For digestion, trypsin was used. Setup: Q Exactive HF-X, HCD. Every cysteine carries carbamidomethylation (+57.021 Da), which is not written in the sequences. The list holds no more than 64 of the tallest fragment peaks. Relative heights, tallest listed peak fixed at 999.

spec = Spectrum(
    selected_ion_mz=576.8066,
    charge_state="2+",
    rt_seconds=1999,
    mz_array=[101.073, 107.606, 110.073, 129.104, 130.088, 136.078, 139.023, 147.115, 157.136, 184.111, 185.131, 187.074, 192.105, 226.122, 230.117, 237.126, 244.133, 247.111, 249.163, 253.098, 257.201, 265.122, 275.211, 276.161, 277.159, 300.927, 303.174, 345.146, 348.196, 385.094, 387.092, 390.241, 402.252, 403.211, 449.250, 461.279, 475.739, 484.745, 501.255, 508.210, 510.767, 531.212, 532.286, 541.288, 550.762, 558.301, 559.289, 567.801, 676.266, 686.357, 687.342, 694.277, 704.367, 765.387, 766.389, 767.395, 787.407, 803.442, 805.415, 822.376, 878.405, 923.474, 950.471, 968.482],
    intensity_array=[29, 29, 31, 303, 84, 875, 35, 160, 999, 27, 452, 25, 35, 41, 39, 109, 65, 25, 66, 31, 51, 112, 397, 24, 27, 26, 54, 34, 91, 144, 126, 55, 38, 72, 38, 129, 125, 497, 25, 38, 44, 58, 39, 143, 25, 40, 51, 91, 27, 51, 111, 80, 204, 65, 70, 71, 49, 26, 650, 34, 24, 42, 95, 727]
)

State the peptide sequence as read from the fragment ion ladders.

The precursor at m/z 576.8066 with charge 2+ has a neutral mass of 1151.599 Da.

With water plus a proton (19.018) as the starting point, the y ladder from the C-terminus reads:
y1 147.115: +128.097 = K
y2 275.211: +128.096 = K
y3 390.241: +115.030 = D
y4 461.279: +71.038 = A
y6 704.367: +243.088 = maybe D + Q, or E + N, or G + W; order not shown
y7 805.415: +101.048 = T
y8 968.482: +163.067 = Y
Difference between MH+ and the last y ion: 184.12 = maybe A + L/I; order not shown

b series, read from the N-terminus, starting from a proton (1.007):
b2 185.131: +184.124 = maybe A + L/I; order not shown
b3 348.196: +163.065 = Y
b4 449.250: +101.054 = T
b(n) 878.405: +429.155 = a stretch that the mass alone does not identify
What remains between the final b ion and the whole peptide (MH+, less water)? 256.19 = maybe K + K

So far the sequence reads [gap 184.124]YT[gap 243.088]ADKK, with masses in place of the unread parts.

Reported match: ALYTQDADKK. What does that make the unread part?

184.124: AL, 184.121 by calculation
243.088: QD, 243.086 by calculation
Its calculated mass is 1151.582 Da, and the precursor gives 1151.599.

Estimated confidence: 99%
Marked peaks:
y1 147.115
y2 275.211
y3 390.241
y4 461.279
y6 704.367
y7 805.415
y7++ 403.211
y8 968.482
y8++ 484.745
y9++ 541.288
b2 185.131
b3 348.196
b4 449.250
b8 878.405
y1-H2O 129.104
y1-NH3 130.088
y2-H2O 257.201
y5-H2O 558.301
y6-H2O 686.357
y6-NH3 687.342
y7-H2O 787.407
y8-H2O 950.471
y8-H2O++ 475.739
y9-H2O++ 532.286
b5-H2O 559.289
a2 157.136
precursor-H2O++ 567.801
internal DA 187.074
internal TQ 230.117
internal YT-CO 237.126
internal DK 244.133
internal YT-H2O 247.111
internal LY-CO 249.163
internal YT 265.122
internal LY 277.159
internal TQD 345.146
internal YTQD 508.210
immonium Q 101.073
immonium Y 136.078